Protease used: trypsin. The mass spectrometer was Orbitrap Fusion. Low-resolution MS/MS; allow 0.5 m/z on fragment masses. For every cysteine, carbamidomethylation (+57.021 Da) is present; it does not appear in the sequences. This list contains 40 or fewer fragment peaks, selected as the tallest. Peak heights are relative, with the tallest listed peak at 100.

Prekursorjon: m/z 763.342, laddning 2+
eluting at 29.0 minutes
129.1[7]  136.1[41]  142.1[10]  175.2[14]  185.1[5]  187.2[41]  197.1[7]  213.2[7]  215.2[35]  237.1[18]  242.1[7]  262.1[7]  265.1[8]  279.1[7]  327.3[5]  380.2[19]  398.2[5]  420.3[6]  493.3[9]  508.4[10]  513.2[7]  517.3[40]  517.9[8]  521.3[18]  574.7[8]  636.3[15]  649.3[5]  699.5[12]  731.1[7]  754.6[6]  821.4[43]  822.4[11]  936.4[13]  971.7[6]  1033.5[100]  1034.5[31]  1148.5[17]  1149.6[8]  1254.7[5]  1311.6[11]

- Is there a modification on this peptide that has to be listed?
  Nope.

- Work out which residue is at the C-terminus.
  That is arginine (R).

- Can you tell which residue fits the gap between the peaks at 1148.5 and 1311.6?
  The interval measures 163.1 and matches tyrosine (Y), residue mass 163.1.

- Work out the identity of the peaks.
  1033.5 (y10) | 821.4 (y8) | 136.1 (Imm-Y) | 187.2 (a2) | 517.3 (y10^2) | 215.2 (b2) | 1034.5 (y10+i) | 521.3 (y5) | 1148.5 (y11) | 636.3 (y6) | 175.2 (y1) | 936.4 (y9) | 822.4 (y8+i) | 1311.6 (y12) | 508.4 (y10-H2O^2) | 493.3 (b4) | 1149.6 (y11+i) | 574.7 (y11^2) | 197.1 (b2-H2O) | 262.1 (y2) | 420.3 (y4)

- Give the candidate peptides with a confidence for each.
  {"ITYDPDGQDTASSR": "99%"}

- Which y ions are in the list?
  y1, y2, y4, y5, y6, y8, y9, y10, y11 and y12.

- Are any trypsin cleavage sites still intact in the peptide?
  Missed cleavages: none.

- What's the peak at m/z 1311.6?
  Identity of m/z 1311.6: y12 - the last 12 residues (YDPDGQDTASSR), charge 1+.

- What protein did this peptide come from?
  SnoaL-like domain-containing protein (MSMEI_2373, I7G6J1), residues 87 to 100 (shared; other genes: 1).